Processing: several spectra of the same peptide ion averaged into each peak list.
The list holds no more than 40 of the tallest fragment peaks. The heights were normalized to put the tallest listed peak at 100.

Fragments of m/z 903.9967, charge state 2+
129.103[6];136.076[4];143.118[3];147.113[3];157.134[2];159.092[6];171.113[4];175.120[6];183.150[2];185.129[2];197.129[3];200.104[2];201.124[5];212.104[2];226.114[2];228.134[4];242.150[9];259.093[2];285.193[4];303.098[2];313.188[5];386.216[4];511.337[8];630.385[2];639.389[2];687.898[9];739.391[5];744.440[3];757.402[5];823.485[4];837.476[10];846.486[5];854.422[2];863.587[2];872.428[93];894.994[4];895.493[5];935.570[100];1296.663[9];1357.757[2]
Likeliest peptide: AGIIRPVLDPARDLWD, probability 0.90
Molecular formula: C82H131N23O23
Matched intensity: 78%
Taxon: Escherichia coli
Fragment matches: 872.428 y7 | 1296.663 y11 | 242.150 b3 | 511.337 b5 | 935.570 b9 | 630.385 b12++ | 687.898 b13++ | 744.440 b14++ | 837.476 b15++ | 854.422 y7-H2O | 1357.757 b13-NH3 | 894.994 prec-H2O++ | 895.493 prec-NH3++ | 143.118 int GI-CO | 171.113 int GI | 197.129 int PV | 739.391 int PARDLW | 159.092 immonium W

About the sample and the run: The origin of the sample is Escherichia coli. Fragmentation method: HCD.